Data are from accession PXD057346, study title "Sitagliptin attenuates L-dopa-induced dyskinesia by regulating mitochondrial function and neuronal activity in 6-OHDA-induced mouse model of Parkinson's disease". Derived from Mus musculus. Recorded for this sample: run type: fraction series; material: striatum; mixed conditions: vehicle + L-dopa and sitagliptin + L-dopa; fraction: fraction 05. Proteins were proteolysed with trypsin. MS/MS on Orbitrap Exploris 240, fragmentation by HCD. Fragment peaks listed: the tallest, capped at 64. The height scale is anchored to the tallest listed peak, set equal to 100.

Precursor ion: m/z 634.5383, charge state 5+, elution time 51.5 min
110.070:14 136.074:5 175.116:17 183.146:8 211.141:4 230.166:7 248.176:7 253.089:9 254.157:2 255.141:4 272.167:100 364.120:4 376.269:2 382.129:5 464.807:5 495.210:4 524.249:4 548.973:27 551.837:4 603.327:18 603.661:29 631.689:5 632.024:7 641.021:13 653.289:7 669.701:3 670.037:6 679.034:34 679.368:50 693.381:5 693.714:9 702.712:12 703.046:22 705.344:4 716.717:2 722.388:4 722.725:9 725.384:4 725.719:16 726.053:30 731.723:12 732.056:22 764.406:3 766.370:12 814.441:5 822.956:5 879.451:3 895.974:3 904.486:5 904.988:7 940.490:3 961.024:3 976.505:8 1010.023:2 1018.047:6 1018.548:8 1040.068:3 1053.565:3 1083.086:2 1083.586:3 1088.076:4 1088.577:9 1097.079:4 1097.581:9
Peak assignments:
- 110.070: imm. H
- 136.074: imm. Y
- 175.116: y1
- 183.146: internal-PI-CO
- 211.141: internal-PI
- 230.166: tag ion
- 253.089: internal-HD
- 254.157: y2-H2O
- 255.141: y2-NH3
- 272.167: y2
- 364.120: internal-EHD-H2O
- 382.129: internal-EHD
- 464.807: b4 2+
- 495.210: internal-IEHD
- 524.249: y4
- 548.973: b11 3+
- 551.837: b6 2+
- 603.327: b12 3+
- 603.661: b12 3+ isotope
- 641.021: b13 3+
- 653.289: y5
- 679.034: b14 3+
- 679.368: b14 3+ isotope
- 702.712: b15 3+
- 703.046: b15 3+ isotope
- 705.344: internal-PIIEHD
- 731.723: b16 3+
- 732.056: b16 3+ isotope
- 766.370: y6
- 814.441: b11-NH3 2+
- 822.956: b11 2+
- 879.451: y7
- 895.974: b12-NH3 2+
- 904.486: b12 2+
- 904.988: b12 2+ isotope
- 961.024: b13 2+
- 976.505: y8
- 1018.047: b14 2+
- 1018.548: b14 2+ isotope
- 1053.565: b15 2+
- 1088.076: b16-H2O 2+
- 1088.577: b16-NH3 2+
- 1097.079: b16 2+
- 1097.581: b16 2+ isotope
Peptide: (+229.16)-LK(+229.16)VESSPSRSDYINASPIIEHDPR
Probability: 99%
Molecular formula: C133[13C]8H228N36[15N]2O44
Monoisotopic mass: 3167.6981 Da
Bond coverage: 14 of 23
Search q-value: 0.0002
Residues whose order the peaks leave open: L1-E4, P7-D11, H21-D22